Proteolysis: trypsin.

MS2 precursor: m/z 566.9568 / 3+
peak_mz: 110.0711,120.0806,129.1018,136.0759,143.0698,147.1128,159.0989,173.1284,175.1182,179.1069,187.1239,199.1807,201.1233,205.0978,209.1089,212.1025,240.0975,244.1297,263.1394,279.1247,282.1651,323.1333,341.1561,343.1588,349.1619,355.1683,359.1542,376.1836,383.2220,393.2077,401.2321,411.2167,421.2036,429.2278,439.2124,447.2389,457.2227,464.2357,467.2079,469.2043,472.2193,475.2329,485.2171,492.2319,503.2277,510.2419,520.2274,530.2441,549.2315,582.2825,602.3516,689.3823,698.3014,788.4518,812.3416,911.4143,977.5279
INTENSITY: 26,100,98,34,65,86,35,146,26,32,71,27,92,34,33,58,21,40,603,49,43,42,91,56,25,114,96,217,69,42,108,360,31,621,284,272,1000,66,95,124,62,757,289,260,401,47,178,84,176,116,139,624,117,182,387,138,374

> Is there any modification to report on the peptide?
No.

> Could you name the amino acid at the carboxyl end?
K, that is, lysine.

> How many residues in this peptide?
Residues: 15.

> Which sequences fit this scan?
NPEQLDDVVSILNDK
Estimated probability: 99%
Close rivals: none close

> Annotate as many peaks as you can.
129.10 -> y1-H2O; 147.11 -> y1; 212.10 -> b2; 244.13 -> y2-H2O; 323.13 -> b3-H2O; 343.16 -> internal-LND; 359.15 -> y3-NH3; 376.18 -> y3; 469.20 -> b4; 582.28 -> b5; 602.35 -> y5; 689.38 -> y6; 698.30 -> internal-PEQLDD; 788.45 -> y7; 812.34 -> b7; 911.41 -> b8

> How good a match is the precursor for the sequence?
The theoretical m/z is 566.9563, which gives an error of +0.8 ppm.